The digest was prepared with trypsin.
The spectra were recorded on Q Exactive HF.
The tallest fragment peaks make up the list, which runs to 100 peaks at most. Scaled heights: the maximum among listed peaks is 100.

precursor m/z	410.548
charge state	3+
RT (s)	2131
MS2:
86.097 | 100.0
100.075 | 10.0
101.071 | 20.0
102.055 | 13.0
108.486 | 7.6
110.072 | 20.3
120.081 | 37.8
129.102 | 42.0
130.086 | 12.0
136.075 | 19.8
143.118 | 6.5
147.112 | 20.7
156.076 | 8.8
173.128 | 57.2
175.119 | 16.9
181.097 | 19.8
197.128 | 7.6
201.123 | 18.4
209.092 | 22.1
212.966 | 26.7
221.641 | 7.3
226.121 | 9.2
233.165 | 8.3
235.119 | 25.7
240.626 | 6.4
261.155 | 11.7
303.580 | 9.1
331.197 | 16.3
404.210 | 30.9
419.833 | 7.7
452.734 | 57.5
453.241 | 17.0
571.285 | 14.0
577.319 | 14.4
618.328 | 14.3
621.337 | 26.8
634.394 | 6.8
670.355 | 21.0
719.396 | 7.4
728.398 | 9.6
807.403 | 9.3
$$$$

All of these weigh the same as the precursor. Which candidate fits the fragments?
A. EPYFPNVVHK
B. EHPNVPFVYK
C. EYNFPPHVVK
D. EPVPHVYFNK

D (EPVPHVYFNK). Ion matches (b and y): 1 for A, 1 for B, 2 for C and 6 for D.

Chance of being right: 99%
Peak annotations:
a1	102.055
immonium H	110.072
immonium F	120.081
y1-H2O	129.102
y1-NH3	130.086
immonium Y	136.075
y1	147.112
b2-H2O	209.092
y2	261.155
y6++	404.210
y7++	452.734
y4	571.285
y5	670.355